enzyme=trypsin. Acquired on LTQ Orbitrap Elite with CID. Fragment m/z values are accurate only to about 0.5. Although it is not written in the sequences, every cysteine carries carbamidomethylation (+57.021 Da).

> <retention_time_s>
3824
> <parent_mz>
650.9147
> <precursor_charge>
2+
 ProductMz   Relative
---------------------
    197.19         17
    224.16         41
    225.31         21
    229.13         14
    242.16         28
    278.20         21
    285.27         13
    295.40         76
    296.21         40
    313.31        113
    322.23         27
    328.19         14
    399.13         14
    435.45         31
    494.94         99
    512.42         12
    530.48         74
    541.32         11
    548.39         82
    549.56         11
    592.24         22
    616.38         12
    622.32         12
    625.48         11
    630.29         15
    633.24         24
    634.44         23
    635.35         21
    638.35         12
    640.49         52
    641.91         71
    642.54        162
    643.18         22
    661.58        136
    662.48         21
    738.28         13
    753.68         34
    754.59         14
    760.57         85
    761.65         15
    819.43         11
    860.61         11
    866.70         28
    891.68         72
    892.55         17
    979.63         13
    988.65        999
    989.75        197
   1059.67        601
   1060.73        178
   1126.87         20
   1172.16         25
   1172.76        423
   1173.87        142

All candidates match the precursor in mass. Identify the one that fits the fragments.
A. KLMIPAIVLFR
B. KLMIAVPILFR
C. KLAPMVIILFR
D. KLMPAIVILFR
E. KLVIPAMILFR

The answer is C, KLAPMVIILFR. A count of matched b and y ions gives 10 for A, 11 for B, 19 for C, 14 for D and 12 for E.

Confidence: secure, 99%
Peak annotations: 224.16 b2-H2O, 242.16 b2, 295.40 b3-H2O, 313.31 b3, 322.23 y2, 435.45 y3, 494.94 y8²⁺, 548.39 y4, 549.56 y4+i, 640.49 b6, 641.91 parent-H2O²⁺, 661.58 y5, 662.48 y5+i, 753.68 b7, 754.59 b7+i, 760.57 y6, 761.65 y6+i, 866.70 b8, 891.68 y7, 892.55 y7+i, 988.65 y8, 989.75 y8+i, 1059.67 y9, 1060.73 y9+i, 1172.76 y10, 1173.87 y10+i